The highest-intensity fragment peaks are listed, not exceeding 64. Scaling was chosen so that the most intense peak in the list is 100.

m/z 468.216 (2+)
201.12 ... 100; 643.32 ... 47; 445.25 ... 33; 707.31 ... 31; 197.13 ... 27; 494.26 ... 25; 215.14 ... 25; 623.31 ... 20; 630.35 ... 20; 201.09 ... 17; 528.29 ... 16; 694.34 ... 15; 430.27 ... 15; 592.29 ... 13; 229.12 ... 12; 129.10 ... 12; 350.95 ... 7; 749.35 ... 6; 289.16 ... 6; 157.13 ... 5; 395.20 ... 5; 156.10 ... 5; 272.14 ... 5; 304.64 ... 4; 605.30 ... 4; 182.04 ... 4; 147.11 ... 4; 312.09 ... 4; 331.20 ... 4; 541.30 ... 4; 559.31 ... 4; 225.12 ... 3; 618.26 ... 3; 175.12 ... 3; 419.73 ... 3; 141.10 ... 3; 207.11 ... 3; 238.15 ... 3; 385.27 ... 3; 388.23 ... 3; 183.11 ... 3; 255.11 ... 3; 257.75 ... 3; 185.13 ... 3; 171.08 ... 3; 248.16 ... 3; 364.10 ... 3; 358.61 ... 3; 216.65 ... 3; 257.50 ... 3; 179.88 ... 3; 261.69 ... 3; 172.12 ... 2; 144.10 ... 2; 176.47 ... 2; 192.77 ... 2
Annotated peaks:
y1: 175.12
y2: 289.16
y3: 388.23
y4: 445.25
y5: 592.29
y6: 707.31
b2: 229.12
y2-17: 272.14
y5-64: 528.29
y6-64: 643.32
a2: 201.12
Leading candidate: DIDM(+15.99)GVNR
Match confidence: 0.99
Modifications: oxidation on M4; Elemental formula: C36H62N12O15S; Cleavages seen: 6 of 7; Protein match: S-adenosylmethionine synthase (metK, A0A2K8UGG9); Residues: 109-116; Observed mass: 934.417 Da; Order not shown by the fragments: D1-I2
Likely interfering peptide: ELAEVM(+15.99)TK/2 at m/z 468.74, with y1 147.11, y2 248.16, y3 395.20, y4 494.26, y5 623.31, y6 694.34

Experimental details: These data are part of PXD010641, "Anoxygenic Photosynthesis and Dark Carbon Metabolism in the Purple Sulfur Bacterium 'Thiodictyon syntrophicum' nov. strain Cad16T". The biological source of the sample is Candidatus Thiodictyon syntrophicum str. Cad16. Recorded for this sample: strain: Cad16T; genome: GCA_002813775.1; material: cells from in situ dialysis bag culture; medium: autotrophic Pfennig's medium II; setting: Lake Cadagno chemocline, in situ. Protease: trypsin. Mass spectrometer: Q Exactive. Fragmentation method: HCD.